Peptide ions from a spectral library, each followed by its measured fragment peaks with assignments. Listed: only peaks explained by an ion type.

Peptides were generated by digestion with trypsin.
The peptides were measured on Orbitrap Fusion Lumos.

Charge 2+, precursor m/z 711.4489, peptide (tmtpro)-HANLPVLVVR
	980.625 / 100 <y9+>
	468.783 / 64 <b6++>
	442.274 / 59 <b1+>
	682.460 / 54 <y6+>
	740.437 / 49 <b4+>
	909.587 / 42 <y8+>
	627.354 / 36 <b3+>
	175.119 / 35 <y1+>
	419.249 / 31 <b5++>
	414.279 / 30 <a1+>
	795.543 / 25 <y7+>
	525.325 / 25 <b7++>
	513.311 / 25 <b2+>
	305.215 / 22 <intact tag>
	702.937 / 17 <prec-NH3++>
	1049.642 / 17 <b7+>
	310.212 / 15 <LPV internal>
	702.445 / 12 <prec-H2O++>
	1148.709 / 12 <b8+>
	892.560 / 11 <y8-NH3+>
	409.279 / 11 <PVLV internal>
	257.161 / 10 <y2-NH3+>
	936.562 / 9 <b6+>
	486.341 / 9 <y4+>
	373.255 / 9 <y3+>
	274.187 / 7 <y2+>
	665.434 / 7 <y6-NH3+>
	356.229 / 7 <y3-NH3+>
	574.859 / 6 <b8++>
	460.270 / 5 <b6-NH3++>
	908.566 / 5 <a6+>
Match confidence: confident

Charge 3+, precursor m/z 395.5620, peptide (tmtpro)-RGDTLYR
	552.313 / 100 <y4+>
	317.186 / 80 <b3++>
	175.119 / 73 <y1+>
	724.361 / 70 <y6+>
	136.076 / 56 <imm Y>
	338.182 / 46 <y2+>
	367.709 / 36 <b4++>
	321.155 / 35 <y2-NH3+>
	451.266 / 35 <y3+>
	305.214 / 31 <intact tag>
	424.252 / 27 <b5++>
	616.337 / 17 <b3-NH3+>
	667.341 / 16 <y5+>
	717.382 / 7 <b4-NH3+>
	274.104 / 6 <GDT internal>
	706.350 / 5 <y6-H2O+>
Match confidence: confident

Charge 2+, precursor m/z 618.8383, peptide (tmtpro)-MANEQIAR
	878.436 / 100 <b5+>
	750.376 / 74 <b4+>
	175.118 / 74 <y1+>
	487.298 / 62 <y4+>
	801.422 / 48 <y7+>
	436.255 / 43 <b1+>
	621.339 / 42 <b3+>
	713.357 / 38 <y6-NH3+>
	408.265 / 32 <a1+>
	359.241 / 29 <y3+>
	229.129 / 24 <y2-NH3+>
Match confidence: confident

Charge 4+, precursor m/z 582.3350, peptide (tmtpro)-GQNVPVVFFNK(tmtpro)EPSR
	604.338 / 100 <b3+>
	812.462 / 77 <y11++>
	490.295 / 42 <b2+>
	714.401 / 33 <y9++>
	664.868 / 17 <y8++>
	362.236 / 16 <b1+>
	703.406 / 16 <b4+>
	197.128 / 14 <VP internal>
	169.133 / 13 <VP-CO internal>
	359.203 / 13 <y3+>
	763.935 / 13 <y10++>
	576.343 / 11 <a3+>
	591.333 / 8 <y7++>
	675.411 / 7 <a4+>
	296.196 / 6 <VPV internal>
	1328.727 / 6 <y8+>
	1181.657 / 5 <y7+>
	462.301 / 4 <a2+>
	1427.794 / 3 <y9+>
	1034.593 / 3 <y6+>
	488.245 / 3 <y4+>
	803.951 / 3 <y11-NH3++>
	305.216 / 3 <intact tag>
	342.177 / 3 <y3-NH3+>
	517.800 / 3 <y6++>
	443.265 / 2 <PVVF internal>
	460.779 / 2 <y5++>
	587.313 / 2 <b3-NH3+>
	541.979 / 2 <y11+++>
	920.545 / 1 <y5+>
Match confidence: confident